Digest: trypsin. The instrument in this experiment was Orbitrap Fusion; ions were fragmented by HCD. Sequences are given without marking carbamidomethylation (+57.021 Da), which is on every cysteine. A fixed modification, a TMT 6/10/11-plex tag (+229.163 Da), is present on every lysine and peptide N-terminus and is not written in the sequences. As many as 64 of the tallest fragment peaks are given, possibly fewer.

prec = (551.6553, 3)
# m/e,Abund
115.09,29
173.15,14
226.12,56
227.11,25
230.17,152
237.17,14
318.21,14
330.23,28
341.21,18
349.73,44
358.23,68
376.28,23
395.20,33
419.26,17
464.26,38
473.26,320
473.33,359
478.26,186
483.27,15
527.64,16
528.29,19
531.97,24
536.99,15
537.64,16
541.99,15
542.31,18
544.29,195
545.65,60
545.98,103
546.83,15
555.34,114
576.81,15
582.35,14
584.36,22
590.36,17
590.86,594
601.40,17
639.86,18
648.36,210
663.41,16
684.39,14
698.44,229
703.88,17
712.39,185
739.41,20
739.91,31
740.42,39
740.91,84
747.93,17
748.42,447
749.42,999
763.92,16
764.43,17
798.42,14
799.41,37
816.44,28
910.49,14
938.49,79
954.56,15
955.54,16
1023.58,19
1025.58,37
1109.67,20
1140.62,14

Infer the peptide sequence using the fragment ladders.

The precursor's neutral mass is 1651.944 Da, given m/z 551.6553 and charge 3+.

Reading the y ions from the C-terminus, with water plus a proton (19.018) as the start:
y1 376.28: +357.26 = K(+229.16)
y2 473.33: +97.05 = P
y3 601.40: +128.07 = Q
y4 698.44: +97.04 = P
y ion 1109.67: +411.23 = a gap that this step does not resolve
From: last y ion; to: whole peptide (MH+); difference: 543.28 = a gap, perhaps Q + W, after taking off the terminal +229.16

b ions read from the N-terminal end; the starting point is a proton (1.007):
b1 358.23: +357.22 = Q with the terminal +229.16
b2 473.26: +115.03 = D
b3 544.29: +71.03 = A
b5 712.39: +168.10 = a gap, perhaps A + P
b6 799.41: +87.02 = S

Joining the ladders at b 799.41 and y 698.44: 156.11 = R

Together the steps give QDA<168.10>SRPQPK, with each open stretch written as its mass.

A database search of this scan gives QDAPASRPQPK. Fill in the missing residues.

168.10 Da is PA, whose residues add up to 168.090.
Its calculated mass is 1651.941 Da, and the precursor gives 1651.944.

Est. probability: 99%
Marked peaks: y9^2+ at 590.86 | y2 at 473.33 | b2 at 473.26 | y4 at 698.44 | y10^2+ at 648.36 | b3 at 544.29 | b7^2+ at 478.26 | b5 at 712.39 | intact tag at 230.17 | y8^2+ at 555.34 | p-17^3+ at 545.98 | b7-17 at 938.49 | b1 at 358.23 | p-18^3+ at 545.65 | int. PQ at 226.12 | y4^2+ at 349.73 | b6 at 799.41 | a1 at 330.23 | y1 at 376.28 | y3-17 at 584.36 | y8 at 1109.67 | y10-17^2+ at 639.86 | y4-17^2+ at 341.21 | y3 at 601.40 | y5-17^2+ at 419.26 | y8-17^2+ at 546.83 | y2^2+ at 237.17 | a5 at 684.39 | y9-17^2+ at 582.35